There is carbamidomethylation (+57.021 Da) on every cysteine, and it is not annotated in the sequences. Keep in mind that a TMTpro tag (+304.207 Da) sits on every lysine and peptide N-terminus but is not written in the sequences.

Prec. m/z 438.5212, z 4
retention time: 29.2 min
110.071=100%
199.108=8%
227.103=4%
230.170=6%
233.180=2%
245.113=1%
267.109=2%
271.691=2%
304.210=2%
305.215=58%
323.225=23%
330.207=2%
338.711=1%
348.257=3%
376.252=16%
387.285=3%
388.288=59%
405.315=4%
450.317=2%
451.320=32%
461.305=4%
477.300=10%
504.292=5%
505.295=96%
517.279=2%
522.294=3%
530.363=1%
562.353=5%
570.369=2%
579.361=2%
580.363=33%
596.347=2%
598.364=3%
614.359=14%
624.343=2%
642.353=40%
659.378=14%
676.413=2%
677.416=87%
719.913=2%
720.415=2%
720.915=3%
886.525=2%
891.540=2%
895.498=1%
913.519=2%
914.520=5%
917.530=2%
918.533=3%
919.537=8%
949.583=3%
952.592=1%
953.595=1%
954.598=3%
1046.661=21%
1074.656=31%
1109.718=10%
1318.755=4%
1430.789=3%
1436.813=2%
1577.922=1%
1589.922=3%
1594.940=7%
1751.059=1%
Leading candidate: AEHKPEK 0.99
Modifications: only the fixed ones
Calculated mass: 1750.0559 Da
Intensity explained: 74%
Cleavages seen: 6 of 6
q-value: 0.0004
Organism: Rattus norvegicus
Neutral mass: 1750.056 Da
Residues whose order the peaks leave open: none
Fragment ions:
* 110.07 = immonium H
* 505.30 = b2
* 677.42 = y3
* 305.22 = cleaved tag
* 642.35 = b3
* 580.36 = y2
* 451.32 = y1
* 1074.66 = b4
* 1046.66 = a4
* 376.25 = b1
* 614.36 = a3
* 477.30 = a2
* 1109.72 = y4
* 199.11 = internal PE-CO
* 562.35 = y2-H2O
* 227.10 = internal PE
* 348.26 = a1
* 570.37 = internal HK
* 624.34 = b3-H2O
* 330.21 = y3-H2O^2
* 267.11 = internal EH
* 1751.06 = precursor
* 530.36 = internal KP

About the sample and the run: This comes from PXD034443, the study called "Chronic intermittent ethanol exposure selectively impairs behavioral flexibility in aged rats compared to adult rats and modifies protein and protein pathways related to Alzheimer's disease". organism=Rattus norvegicus. Digestion: trypsin. The instrument in this experiment was Q Exactive HF.